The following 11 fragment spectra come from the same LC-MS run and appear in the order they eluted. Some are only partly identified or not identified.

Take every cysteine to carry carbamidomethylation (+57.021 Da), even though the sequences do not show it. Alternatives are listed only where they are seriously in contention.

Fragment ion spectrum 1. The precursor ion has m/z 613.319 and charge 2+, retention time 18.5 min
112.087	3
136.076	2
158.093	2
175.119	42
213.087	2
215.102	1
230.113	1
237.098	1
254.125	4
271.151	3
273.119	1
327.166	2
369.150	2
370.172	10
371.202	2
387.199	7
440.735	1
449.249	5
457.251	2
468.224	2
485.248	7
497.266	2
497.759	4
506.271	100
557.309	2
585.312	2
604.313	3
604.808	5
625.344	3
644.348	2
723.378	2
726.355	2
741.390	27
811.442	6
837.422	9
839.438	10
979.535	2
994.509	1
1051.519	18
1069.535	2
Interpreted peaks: y1 = 175.119, y3 = 387.199, y5 = 557.309, y7 = 741.390, y7++ = 371.202, y8++ = 449.249, y9++ = 506.271, b2 = 215.102, b4 = 485.248, b7 = 726.355, b8 = 839.438, b10 = 1051.519, y1-NH3 = 158.093, y2-NH3 = 273.119, y3-NH3 = 370.172, y7-H2O = 723.378, y8-NH3++ = 440.735, y9-NH3 = 994.509, y9-H2O++ = 497.266, y9-NH3++ = 497.759, b4-NH3 = 468.224, a4 = 457.251, a8 = 811.442, parent-H2O++ = 604.313, parent-NH3++ = 604.808, internal PD = 213.087, internal NR = 271.151, R-NH3 immonium = 112.087
Candidate peptides:
1. VN[Deamidated]NRPSGIPDR (99%)
Elemental formula: C50H84N18O18

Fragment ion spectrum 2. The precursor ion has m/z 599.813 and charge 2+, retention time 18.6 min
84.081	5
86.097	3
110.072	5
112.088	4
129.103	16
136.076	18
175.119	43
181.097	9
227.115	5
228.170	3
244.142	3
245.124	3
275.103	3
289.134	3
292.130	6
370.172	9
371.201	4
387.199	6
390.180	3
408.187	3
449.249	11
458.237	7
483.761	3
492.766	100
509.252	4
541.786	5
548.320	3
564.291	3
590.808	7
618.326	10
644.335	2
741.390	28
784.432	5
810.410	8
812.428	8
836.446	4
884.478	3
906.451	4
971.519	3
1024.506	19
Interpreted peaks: y1 = 175.119, y3 = 387.199, y6 = 644.335, y7 = 741.390, y7++ = 371.201, y8++ = 449.249, y9++ = 492.766, b4 = 458.237, b8 = 812.428, b10 = 1024.506, y3-NH3 = 370.172, y9-H2O++ = 483.761, a8 = 784.432, parent-H2O++ = 590.808, internal SR = 244.142, L/I immonium = 86.097, R-NH3 immonium = 112.088
Candidate peptides:
1. VS[Formyl]SRPSGIPDR (45%)
2. [Formyl]-VSSRPSGIPDR (40%)

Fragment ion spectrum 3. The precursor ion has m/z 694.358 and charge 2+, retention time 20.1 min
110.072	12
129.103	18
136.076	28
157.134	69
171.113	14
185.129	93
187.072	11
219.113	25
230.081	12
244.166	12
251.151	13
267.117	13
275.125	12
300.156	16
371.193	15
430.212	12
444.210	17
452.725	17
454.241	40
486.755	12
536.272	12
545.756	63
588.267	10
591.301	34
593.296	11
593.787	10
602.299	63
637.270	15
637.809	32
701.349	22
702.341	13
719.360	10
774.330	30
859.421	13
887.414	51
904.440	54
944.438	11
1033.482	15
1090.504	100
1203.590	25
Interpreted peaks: y5 = 454.241, y6 = 591.301, y7 = 719.360, y9 = 904.440, y9++ = 452.725, y10 = 1033.482, y11 = 1090.504, y11++ = 545.756, y12 = 1203.590, y12++ = 602.299, b2 = 185.129, b10++ = 536.272, y9-NH3 = 887.414, y9-NH3++ = 444.210, y12-H2O++ = 593.296, y12-NH3++ = 593.787, a2 = 157.134, internal IG = 171.113, internal GE = 187.072, internal HL = 251.151, internal HH = 275.125, internal IGE = 300.156, internal AIGE = 371.193, H immonium = 110.072
Candidate peptides:
1. LAIGEGQQHHLGGA (99%)
Elemental formula: C59H94N20O19

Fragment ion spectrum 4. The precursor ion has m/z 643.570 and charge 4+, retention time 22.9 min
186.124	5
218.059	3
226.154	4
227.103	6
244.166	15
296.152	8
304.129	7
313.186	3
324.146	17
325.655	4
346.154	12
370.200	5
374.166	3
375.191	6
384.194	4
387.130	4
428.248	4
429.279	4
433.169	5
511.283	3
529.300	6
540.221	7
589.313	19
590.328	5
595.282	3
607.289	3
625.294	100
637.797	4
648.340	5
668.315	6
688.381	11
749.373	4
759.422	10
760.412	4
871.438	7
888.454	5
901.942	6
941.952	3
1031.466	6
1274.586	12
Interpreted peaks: y2 = 244.166, y4 = 429.279, y5 = 589.313, y6 = 688.381, y7 = 759.422, y8 = 888.454, y11 = 1274.586, y11++ = 637.797, y16++ = 901.942, y20+++ = 749.373, b2 = 324.146, b4 = 540.221, b5 = 668.315, b6++ = 384.194, b11++ = 648.340, y2-H2O = 226.154, y8-NH3 = 871.438, y9-NH3 = 1031.466, b5-H2O++ = 325.655, b6-H2O++ = 375.191, a2 = 296.152, internal GK = 186.124, internal CG = 218.059, internal PE = 227.103, internal CGK = 346.154, internal PEC = 387.130, internal GEKL = 428.248
Candidate peptides:
1. HWTN[Deamidated]KVTGEKLPECEAVCGKPK selected as M+2 (90%)
Elemental formula: C111H177N31O35S2

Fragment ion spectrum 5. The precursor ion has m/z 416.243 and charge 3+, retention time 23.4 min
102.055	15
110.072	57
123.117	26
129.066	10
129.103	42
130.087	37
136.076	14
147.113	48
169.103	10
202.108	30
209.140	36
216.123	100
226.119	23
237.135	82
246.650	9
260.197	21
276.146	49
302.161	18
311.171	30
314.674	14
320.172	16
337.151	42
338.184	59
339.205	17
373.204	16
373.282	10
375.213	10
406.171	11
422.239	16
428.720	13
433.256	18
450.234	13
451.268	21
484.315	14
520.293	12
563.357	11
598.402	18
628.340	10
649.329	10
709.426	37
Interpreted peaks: y1 = 147.113, y2 = 260.197, y3 = 373.282, b2 = 237.135, b3 = 338.184, b4 = 451.268, b5 = 520.293, b6 = 649.329, y1-H2O = 129.103, y1-NH3 = 130.087, y4-NH3 = 484.315, y6-H2O = 709.426, b3-H2O = 320.172, b4-H2O = 433.256, b8-H2O++ = 428.720, a2 = 209.140, internal PQ = 226.119, internal PQI = 339.205, E immonium = 102.055, H immonium = 110.072
Candidate peptides:
1. HVTLS[Dehydrated]EPQIIK (65%)
2. HVTLSE[Dehydrated]PQIIK (15%)
3. HVT[Dehydrated]LSEPQIIK (5%)

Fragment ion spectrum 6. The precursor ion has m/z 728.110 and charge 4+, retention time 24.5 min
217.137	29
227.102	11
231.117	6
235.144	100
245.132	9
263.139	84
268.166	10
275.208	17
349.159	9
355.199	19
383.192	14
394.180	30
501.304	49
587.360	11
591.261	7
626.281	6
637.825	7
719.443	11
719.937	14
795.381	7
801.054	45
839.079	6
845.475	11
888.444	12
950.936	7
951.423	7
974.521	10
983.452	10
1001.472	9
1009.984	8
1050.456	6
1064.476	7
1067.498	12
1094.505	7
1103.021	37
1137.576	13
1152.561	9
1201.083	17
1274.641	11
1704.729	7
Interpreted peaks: y2 = 275.208, y4 = 501.304, y8 = 845.475, y9 = 974.521, y10 = 1137.576, y11 = 1274.641, y11++ = 637.825, y15++ = 888.444, y17++ = 1009.984, y18++ = 1067.498, y19++ = 1103.021, y20++ = 1152.561, y21++ = 1201.083, y21+++ = 801.054, b2 = 263.139, b3 = 394.180, y17-NH3++ = 1001.472, y19-NH3++ = 1094.505, b2-H2O = 245.132, a2 = 235.144, internal PE = 227.102, internal VM = 231.117, internal PVA = 268.166, internal PEK = 355.199, internal PVAD = 383.192, internal PVADQD = 626.281
Candidate peptides:
1. YVMLPVADQDNCVKHYEGSTVPEKK selected as M+2 (99%)
Elemental formula: C127H199N33O41S2

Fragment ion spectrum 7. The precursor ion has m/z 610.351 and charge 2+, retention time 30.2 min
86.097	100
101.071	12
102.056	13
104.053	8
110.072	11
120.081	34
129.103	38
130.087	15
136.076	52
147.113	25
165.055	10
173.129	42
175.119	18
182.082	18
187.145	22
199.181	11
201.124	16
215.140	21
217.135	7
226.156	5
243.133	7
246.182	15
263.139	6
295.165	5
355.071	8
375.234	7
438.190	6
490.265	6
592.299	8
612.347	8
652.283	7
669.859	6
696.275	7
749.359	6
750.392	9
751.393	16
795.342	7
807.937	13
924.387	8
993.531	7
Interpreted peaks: y1 = 147.113, y2 = 246.182, y6 = 750.392, y8 = 993.531, y1-H2O = 129.103, y1-NH3 = 130.087, a2 = 199.181, L/I immonium = 86.097, E immonium = 102.056, F immonium = 120.081
Candidate peptides:
1. LLN[Deamidated]KFLEDVK (55%)

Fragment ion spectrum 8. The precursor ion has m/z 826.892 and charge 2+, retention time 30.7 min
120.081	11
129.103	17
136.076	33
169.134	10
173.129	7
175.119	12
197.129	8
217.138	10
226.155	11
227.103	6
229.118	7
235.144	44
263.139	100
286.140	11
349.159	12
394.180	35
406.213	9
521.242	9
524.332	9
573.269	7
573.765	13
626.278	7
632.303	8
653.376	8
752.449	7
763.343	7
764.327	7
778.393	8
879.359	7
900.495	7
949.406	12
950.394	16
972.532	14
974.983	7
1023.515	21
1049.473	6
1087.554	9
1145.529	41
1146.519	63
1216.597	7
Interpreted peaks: y3 = 406.213, y4 = 521.242, y6 = 764.327, y7 = 879.359, y8 = 950.394, y9 = 1049.473, y10 = 1146.519, y10++ = 573.765, b2 = 263.139, b3 = 394.180, y1-H2O = 129.103, a2 = 235.144, internal PV-CO = 169.134, internal PV = 197.129, internal VAD = 286.140, internal PVADQD = 626.278, Y immonium = 136.076
Candidate peptides:
1. YVMLPVADQDN[Deamidated]CVK (90%)
Elemental formula: C71H113N17O24S2

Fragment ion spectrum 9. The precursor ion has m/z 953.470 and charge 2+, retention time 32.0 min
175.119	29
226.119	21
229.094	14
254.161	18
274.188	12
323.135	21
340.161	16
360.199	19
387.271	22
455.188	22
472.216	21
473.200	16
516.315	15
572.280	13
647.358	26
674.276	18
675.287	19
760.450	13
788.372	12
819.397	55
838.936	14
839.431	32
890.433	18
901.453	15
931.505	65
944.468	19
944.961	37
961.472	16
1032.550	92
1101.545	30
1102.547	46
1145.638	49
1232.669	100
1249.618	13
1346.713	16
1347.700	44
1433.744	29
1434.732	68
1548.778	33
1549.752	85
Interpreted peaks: y1 = 175.119, y2 = 274.188, y3 = 387.271, y4 = 516.315, y5 = 647.358, y8 = 931.505, y9 = 1032.550, y10 = 1145.638, y11 = 1232.669, y12 = 1347.700, y13 = 1434.732, y14 = 1549.752, y15++ = 839.431, b2 = 229.094, b4 = 472.216, b6 = 674.276, b3-NH3 = 340.161, b4-NH3 = 455.188, parent-H2O++ = 944.468, parent-NH3++ = 944.961
Candidate peptides:
1. NNKDSN[Deamidated]SLTGNIMEIVR (95%)
Elemental formula: C77H132N24O30S

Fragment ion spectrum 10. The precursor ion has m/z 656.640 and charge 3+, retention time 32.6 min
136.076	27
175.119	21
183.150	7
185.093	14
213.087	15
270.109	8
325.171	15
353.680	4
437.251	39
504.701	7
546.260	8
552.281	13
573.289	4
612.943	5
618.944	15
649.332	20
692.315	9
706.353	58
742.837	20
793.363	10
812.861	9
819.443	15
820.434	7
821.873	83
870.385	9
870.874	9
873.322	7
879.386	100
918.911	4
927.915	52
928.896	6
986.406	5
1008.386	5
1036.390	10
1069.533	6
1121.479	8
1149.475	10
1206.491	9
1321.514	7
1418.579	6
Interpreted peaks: y1 = 175.119, y3 = 437.251, y4 = 552.281, y5 = 649.332, y5++ = 325.171, y6 = 706.353, y6++ = 353.680, y7 = 819.443, y9 = 1069.533, y11++ = 692.315, y12++ = 742.837, y13++ = 793.363, y14++ = 821.873, y15++ = 879.386, y16++ = 927.915, y16+++ = 618.944, b9 = 986.406, b10 = 1149.475, y14-H2O++ = 812.861, y15-H2O++ = 870.385, y15-NH3++ = 870.874, y16-H2O++ = 918.911, a2 = 183.150, a10 = 1121.479, internal PD-CO = 185.093, internal PD = 213.087, internal PDG = 270.109, Y immonium = 136.076
Candidate peptides:
1. LPDGTTYESYLGPDYVR with a sodium ion in place of a proton (+21.982 Da) (unlocalised) (90%)

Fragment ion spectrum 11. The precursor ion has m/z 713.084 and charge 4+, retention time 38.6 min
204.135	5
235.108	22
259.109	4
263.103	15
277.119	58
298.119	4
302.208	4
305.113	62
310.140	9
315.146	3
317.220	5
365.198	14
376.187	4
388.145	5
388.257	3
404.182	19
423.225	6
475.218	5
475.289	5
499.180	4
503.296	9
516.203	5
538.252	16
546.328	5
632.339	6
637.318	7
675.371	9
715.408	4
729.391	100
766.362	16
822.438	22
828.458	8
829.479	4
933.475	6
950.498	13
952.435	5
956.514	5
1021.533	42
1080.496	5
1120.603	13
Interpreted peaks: y4 = 503.296, y5 = 632.339, y6 = 729.391, y6++ = 365.198, y7 = 828.458, y8 = 956.514, b2 = 263.103, a2 = 235.108, internal PPD = 310.140, internal QSN[Deamidated]G = 388.145, internal PPDI = 423.225, internal PPDID = 538.252, internal PPDIDV = 637.318
Candidate peptides:
1. DFYPPDIDVEWQSN[Deamidated]GQQVPETNIR selected as M+1 (80%)

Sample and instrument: The sample was taken from Ursus arctos arctos. Sample details: material: blood plasma (EDTA); extract: 50K MWCO filter permeate. The digestion used trypsin. Acquisition details: instrument Q Exactive HF, fragmentation HCD.